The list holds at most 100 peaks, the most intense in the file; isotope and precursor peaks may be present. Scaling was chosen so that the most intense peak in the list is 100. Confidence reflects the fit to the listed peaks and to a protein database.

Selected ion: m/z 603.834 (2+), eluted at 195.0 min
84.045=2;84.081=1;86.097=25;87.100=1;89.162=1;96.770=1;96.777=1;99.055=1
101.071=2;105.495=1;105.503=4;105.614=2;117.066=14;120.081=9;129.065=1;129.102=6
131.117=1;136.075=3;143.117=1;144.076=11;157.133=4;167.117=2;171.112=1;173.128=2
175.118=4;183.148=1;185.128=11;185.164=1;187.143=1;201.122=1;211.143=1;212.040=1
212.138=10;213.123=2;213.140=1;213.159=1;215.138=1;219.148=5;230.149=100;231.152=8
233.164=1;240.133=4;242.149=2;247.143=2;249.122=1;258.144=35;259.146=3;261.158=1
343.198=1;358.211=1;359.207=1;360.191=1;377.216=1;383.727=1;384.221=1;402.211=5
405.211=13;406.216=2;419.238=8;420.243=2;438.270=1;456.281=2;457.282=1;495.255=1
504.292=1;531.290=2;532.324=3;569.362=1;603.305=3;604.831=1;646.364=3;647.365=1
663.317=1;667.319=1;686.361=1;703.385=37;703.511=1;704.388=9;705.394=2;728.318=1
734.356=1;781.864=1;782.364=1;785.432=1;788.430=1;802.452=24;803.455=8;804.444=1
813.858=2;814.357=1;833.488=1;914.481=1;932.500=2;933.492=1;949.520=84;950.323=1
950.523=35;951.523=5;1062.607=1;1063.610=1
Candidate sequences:
- (+57.02)-SIFVGNLPFR [0.80]
Measured neutral mass: 1205.653 Da
Fragment assignments:
  86.10 imm L/I
  87.10 imm L/I isotope
  117.07 a(1)
  120.08 imm F
  175.12 y(1)
  183.15 internal-LP-CO
  211.14 internal-LP
  219.15 internal-FV-CO
  230.15 a(2)
  231.15 a(2) isotope
  233.16 internal-IF-CO
  240.13 b(2)-H2O
  247.14 internal-FV
  258.14 b(2)
  259.15 b(2) isotope
  261.16 internal-IF
  358.21 internal-LPF
  377.22 a(3)
  384.22 internal-VGNL
  402.21 y(3)-NH3
  405.21 b(3)
  406.22 b(3) isotope
  419.24 y(3)
  420.24 y(3) isotope
  532.32 y(4)
  646.36 y(5)
  647.37 y(5) isotope
  686.36 y(6)-NH3
  703.39 y(6)
  704.39 y(6) isotope
  705.39 y(6) 2nd isotope
  785.43 y(7)-NH3
  788.43 b(7)
  802.45 y(7)
  803.46 y(7) isotope
  932.50 y(8)-NH3
  949.52 y(8)
  950.52 y(8) isotope
  951.52 y(8) 2nd isotope
  1062.61 y(9)
  1063.61 y(9) isotope

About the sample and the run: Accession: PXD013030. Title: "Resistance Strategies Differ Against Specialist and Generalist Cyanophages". Sample conditions: organism: Synechococcus; treatment: cyanophage infection. Digest: trypsin. MS/MS on Q Exactive, fragmentation by HCD.